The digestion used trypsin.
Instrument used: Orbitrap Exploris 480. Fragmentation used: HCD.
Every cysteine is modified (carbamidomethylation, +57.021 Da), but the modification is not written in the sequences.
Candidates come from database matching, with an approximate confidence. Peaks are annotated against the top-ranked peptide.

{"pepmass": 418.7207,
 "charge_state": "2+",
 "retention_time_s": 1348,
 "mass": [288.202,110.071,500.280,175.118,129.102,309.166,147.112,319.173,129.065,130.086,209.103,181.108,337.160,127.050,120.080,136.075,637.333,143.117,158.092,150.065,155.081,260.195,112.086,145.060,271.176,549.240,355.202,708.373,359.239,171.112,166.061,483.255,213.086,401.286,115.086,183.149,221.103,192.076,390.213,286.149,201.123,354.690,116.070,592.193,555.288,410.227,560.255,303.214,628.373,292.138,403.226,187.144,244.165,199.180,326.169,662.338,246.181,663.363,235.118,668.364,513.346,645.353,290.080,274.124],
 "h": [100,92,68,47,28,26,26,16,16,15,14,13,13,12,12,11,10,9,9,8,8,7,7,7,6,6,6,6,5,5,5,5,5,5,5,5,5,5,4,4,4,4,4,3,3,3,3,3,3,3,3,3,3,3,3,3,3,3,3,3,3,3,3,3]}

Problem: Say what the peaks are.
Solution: 175.118 = y1 +R; 288.202 = y2 +L; 403.226 = y3 +D; 500.280 = y4 +P; 637.333 = y5 +H; 319.173 = y5(2+); 708.373 = y6 +A; 354.690 = y6(2+); 390.213 = y7(2+) +A; 129.065 = b2 +GA; 337.160 = b4 +AH; 549.240 = b6 +PD; 158.092 = y1-NH3; 271.176 = y2-NH3; 483.255 = y4-NH3; 309.166 = a4; 181.108 = AH-CO internal; 209.103 = AH internal; 213.086 = PD internal; 235.118 = HP internal; 326.169 = PDL internal; 110.071 = imm H; 112.086 = imm R-NH3

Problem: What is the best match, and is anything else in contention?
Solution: GAAHPDLR (prob. 0.99)

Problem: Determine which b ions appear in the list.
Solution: b2, b4 and b6.

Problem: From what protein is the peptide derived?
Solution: CCAAT/enhancer-binding protein alpha (CEBPA, P49715), residues 257 to 264.